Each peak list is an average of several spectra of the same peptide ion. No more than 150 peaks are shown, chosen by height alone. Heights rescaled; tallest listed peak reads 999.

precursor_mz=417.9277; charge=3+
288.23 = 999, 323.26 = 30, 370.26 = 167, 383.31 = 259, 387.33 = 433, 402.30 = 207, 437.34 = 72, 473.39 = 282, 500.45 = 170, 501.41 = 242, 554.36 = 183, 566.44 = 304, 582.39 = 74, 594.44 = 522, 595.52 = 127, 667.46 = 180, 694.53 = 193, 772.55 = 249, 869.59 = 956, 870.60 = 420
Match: ILRPGGWAIIR - 90%
Monoisotopic mass: 1250.7612 Da
Backbone bonds with an ion: 4 of 10
Order not shown by the fragments: I1-R3, W7-I9, I10-R11
Peaks accounted for:
  288.23 y2
  869.59 y8
  594.44 b6
  870.60 y8 13C
  383.31 b3
  772.55 y7
  595.52 b6 13C

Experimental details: The sample originates from Zea mays. Peptides were fragmented with HCD. The fragment scans are low resolution (about ±0.5 m/z).